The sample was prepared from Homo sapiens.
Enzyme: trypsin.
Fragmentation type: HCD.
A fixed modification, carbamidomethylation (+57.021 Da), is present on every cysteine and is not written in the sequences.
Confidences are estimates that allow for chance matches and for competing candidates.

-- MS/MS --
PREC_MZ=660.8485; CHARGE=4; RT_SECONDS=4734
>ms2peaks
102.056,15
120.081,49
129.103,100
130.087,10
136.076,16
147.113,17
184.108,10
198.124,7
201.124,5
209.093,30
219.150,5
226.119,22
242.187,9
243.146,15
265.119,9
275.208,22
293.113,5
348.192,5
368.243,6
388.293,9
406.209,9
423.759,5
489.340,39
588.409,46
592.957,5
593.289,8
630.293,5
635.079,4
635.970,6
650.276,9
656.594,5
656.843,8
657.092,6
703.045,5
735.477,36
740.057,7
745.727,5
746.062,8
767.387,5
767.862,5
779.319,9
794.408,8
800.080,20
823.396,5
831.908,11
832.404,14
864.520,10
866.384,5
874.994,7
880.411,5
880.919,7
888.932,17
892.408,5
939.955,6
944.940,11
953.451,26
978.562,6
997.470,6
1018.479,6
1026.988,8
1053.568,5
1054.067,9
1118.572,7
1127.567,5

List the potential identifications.
NKYEDEINKRTAAENEFVTLKK [0.99]

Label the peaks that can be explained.
y(1)-H2O: 129.103
immonium F: 120.081
y(5): 588.409
y(4): 489.340
y(6): 735.477
b(16)²⁺: 953.451
y(2): 275.208
b(2)-NH3: 226.119
y(20)³⁺: 800.080
y(1): 147.113
b(15)²⁺: 888.932
immonium Y: 136.076
immonium E: 102.056
b(2): 243.146
b(14)²⁺ M+1: 832.404
b(14)²⁺: 831.908
b(16)-NH3²⁺: 944.940
y(1)-NH3: 130.087
y(7): 864.520
b(6): 779.319
y(3): 388.293
b(3): 406.209
y(18)²⁺ M+1: 1054.067
int(LK): 242.187
b(5): 650.276
int(YE-CO): 265.119
y(19)³⁺ M+1: 746.062
b(17)²⁺: 1026.988
b(15)³⁺ M+1: 593.289
prec-NH3⁴⁺ M+1: 656.843
b(15)-NH3²⁺ M+1: 880.919
y(15)²⁺: 874.994
b(16)³⁺: 635.970
prec-NH3⁴⁺ M+2: 657.092
b(17)-NH3²⁺: 1018.479
y(6)²⁺: 368.243
y(8): 978.562
b(7): 892.408
prec-NH3⁴⁺: 656.594
y(18)²⁺: 1053.568
b(14)-NH3²⁺: 823.396
b(15)-NH3²⁺: 880.411
y(7)-H2O²⁺: 423.759
b(13)²⁺: 767.387
b(15)³⁺: 592.957
y(19)³⁺: 745.727
int(VT): 201.124
int(FVT): 348.192
int(YE): 293.113

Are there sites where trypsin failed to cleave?
4, after K2, K9, R10 and K21.